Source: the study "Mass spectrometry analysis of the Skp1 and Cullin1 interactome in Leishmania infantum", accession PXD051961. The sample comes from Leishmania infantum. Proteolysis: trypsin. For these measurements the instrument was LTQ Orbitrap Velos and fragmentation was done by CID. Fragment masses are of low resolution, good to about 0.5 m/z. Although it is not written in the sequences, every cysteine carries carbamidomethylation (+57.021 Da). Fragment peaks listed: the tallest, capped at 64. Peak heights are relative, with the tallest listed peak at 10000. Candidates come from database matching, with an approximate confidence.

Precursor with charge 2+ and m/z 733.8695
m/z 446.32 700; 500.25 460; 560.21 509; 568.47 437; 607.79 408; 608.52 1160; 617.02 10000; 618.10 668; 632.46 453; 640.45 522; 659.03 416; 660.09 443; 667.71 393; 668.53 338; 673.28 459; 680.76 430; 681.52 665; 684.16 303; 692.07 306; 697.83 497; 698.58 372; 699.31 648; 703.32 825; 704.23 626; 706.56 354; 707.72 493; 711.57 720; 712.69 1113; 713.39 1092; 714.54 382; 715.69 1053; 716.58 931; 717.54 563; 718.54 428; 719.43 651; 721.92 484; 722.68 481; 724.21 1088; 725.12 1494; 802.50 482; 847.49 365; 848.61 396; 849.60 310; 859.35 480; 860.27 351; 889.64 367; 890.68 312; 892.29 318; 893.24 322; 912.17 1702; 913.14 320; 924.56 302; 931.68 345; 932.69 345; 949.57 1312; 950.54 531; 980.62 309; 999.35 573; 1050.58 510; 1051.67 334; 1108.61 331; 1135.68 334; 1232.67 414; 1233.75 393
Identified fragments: 446.32 (y4), 560.21 (y5), 802.50 (y7), 949.57 (y8), 1135.68 (y10), 1232.67 (y11), 617.02 (y11(2+)), 1108.61 (b10), 500.25 (b5-18), 889.64 (b8-18), 725.12 (precursor-18(2+)), 950.54 (y8 isotope), 1233.75 (y11 isotope)
Suggested sequence: SFPSVFELNSPSR
Confidence: 99%
Calculated monoisotopic mass: 1465.7201 Da
Matched intensity: 38%
Organism: Leishmania infantum
Precursor neutral mass: 1465.724 Da
Order not shown by the fragments: S1-F2, S4-V5, E7-L8, P11-R13